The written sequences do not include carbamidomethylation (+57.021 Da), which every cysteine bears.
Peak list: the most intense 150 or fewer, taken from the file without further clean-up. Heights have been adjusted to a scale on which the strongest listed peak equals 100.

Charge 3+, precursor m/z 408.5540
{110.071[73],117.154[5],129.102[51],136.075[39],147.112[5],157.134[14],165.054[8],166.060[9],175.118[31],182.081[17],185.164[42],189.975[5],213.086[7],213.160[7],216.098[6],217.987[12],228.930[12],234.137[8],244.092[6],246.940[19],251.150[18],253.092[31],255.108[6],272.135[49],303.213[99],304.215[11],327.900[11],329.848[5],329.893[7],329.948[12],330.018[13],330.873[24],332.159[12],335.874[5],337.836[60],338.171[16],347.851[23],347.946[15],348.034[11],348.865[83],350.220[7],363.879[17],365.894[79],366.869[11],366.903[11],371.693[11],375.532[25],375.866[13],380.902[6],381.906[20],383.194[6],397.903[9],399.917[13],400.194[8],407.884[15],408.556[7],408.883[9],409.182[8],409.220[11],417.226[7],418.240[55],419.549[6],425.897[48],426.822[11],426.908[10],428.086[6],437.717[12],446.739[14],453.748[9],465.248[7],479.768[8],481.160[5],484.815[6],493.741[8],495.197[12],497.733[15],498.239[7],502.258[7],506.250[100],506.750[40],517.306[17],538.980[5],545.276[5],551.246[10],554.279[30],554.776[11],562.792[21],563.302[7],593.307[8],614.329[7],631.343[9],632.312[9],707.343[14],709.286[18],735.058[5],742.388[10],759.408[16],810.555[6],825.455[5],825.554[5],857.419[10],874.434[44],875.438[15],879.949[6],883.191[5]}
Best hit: VLHDQNVDKR
P(correct): 99%
Modifications: none
Error: -1.4 ppm
Share of listed intensity explained: 46%
Cleavages seen: 9 of 9
Protein's organism: Homo sapiens
Residues the ladder does not order: none
Assigned peaks: 110.071 is immonium H, 175.118 is y1, 185.164 is a2, 213.160 is b2, 303.213 is y2, 304.215 is y2 iso1, 337.836 is y8^3, 338.171 is y8^3 iso1, 350.220 is b3, 371.693 is y6-NH3^2, 375.532 is y9^3, 375.866 is y9^3 iso1, 408.556 is prec^3, 418.240 is y3, 437.717 is y7^2, 465.248 is b4, 497.733 is y8-NH3^2, 498.239 is y8-NH3^2 iso1, 506.250 is y8^2, 506.750 is y8^2 iso1, 517.306 is y4, 554.279 is y9-NH3^2, 554.776 is y9-NH3^2 iso1, 562.792 is y9^2, 593.307 is b5, 614.329 is y5-NH3, 631.343 is y5, 707.343 is b6, 742.388 is y6-NH3, 759.408 is y6, 857.419 is y7-NH3, 874.434 is y7, 875.438 is y7 iso1

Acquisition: The sample under study is from Homo sapiens. Ions fragmented via HCD.